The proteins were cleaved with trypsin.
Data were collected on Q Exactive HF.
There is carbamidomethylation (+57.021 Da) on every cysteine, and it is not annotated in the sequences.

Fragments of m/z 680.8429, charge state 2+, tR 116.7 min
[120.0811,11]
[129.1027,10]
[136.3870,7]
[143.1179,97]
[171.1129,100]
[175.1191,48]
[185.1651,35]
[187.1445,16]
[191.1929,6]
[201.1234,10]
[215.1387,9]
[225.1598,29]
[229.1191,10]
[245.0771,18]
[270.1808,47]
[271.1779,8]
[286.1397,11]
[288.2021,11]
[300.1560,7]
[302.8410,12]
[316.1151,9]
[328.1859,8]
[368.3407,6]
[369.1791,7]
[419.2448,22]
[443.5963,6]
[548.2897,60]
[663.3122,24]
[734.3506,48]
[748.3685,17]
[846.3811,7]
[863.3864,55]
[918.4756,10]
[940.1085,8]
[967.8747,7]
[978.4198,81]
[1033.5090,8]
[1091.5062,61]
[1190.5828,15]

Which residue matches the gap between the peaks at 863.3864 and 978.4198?
The gap equals 115.0334 and corresponds to aspartate (D), which has a residue mass of 115.0269.

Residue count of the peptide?
Number of residues: 12.

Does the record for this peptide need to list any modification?
None to report.

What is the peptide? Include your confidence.
GLVLDEADEMLR
ID confidence: high

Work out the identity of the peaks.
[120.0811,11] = ?
[129.1027,10] = ?
[136.3870,7] = ?
[143.1179,97] = a2+
[171.1129,100] = b2+
[175.1191,48] = y1+
[185.1651,35] = ?
[187.1445,16] = ?
[191.1929,6] = ?
[201.1234,10] = LD-CO internal
[215.1387,9] = ?
[225.1598,29] = ?
[229.1191,10] = LD internal
[245.0771,18] = DE internal
[270.1808,47] = b3+
[271.1779,8] = y2-NH3+
[286.1397,11] = ?
[288.2021,11] = y2+
[300.1560,7] = ?
[302.8410,12] = ?
[316.1151,9] = DEA internal
[328.1859,8] = VLD internal
[368.3407,6] = ?
[369.1791,7] = ?
[419.2448,22] = y3+
[443.5963,6] = ?
[548.2897,60] = y4+
[663.3122,24] = y5+
[734.3506,48] = y6+
[748.3685,17] = ?
[846.3811,7] = ?
[863.3864,55] = y7+
[918.4756,10] = ?
[940.1085,8] = ?
[967.8747,7] = ?
[978.4198,81] = y8+
[1033.5090,8] = ?
[1091.5062,61] = y9+
[1190.5828,15] = y10+

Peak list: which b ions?
b2 and b3.